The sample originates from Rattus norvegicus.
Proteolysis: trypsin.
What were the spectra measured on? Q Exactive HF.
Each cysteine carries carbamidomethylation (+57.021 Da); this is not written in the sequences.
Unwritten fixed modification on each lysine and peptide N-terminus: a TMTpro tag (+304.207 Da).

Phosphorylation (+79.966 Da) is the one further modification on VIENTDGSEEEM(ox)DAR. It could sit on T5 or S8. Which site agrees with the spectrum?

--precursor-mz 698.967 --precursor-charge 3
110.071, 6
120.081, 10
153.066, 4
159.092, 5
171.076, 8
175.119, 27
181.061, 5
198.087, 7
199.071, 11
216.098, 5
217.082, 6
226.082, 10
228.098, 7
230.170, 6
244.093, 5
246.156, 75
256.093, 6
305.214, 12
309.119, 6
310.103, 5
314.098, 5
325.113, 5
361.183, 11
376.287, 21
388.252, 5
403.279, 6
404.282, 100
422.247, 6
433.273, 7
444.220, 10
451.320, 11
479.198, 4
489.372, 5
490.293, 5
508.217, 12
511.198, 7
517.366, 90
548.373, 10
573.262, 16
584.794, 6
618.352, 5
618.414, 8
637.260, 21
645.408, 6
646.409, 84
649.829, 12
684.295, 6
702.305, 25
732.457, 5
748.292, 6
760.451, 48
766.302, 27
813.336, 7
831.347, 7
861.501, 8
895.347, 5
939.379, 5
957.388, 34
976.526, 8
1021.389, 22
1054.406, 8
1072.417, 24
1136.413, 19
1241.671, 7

S8 accounts for b5 at 861.501 and b6 at 976.526, which T5 cannot do. Site: S8. Peptide: VIENTDGS(ph)EEEM(ox)DAR.

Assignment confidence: confident, 99%
Peak identities: b1 at 404.282 | b2 at 517.366 | b3 at 646.409 | y2 at 246.156 | b4 at 760.451 | y1 at 175.119 | y6 at 766.302 | y6-CH4SO at 702.305 | y9-H3PO4 at 1021.389 | y5 at 637.260 | a1 at 376.287 | y10-H3PO4 at 1136.413 | y5-CH4SO at 573.262 | whole tag at 305.214 | y4 at 508.217 | int(TD-H2O) at 199.071 | y3 at 361.183 | y4-CH4SO at 444.220 | int(EN-H2O) at 226.082 | b6 at 976.526 | b5 at 861.501 | a3 at 618.414 | y9-H3PO4 2+ at 511.198 | int(NT-H2O) at 198.087 | y7-CH4SO at 831.347 | y6-H2O at 748.292 | int(TD) at 217.082 | int(EN) at 244.093 | a2 at 489.372 | int(NT) at 216.098 | y7 at 895.347 | a4 at 732.457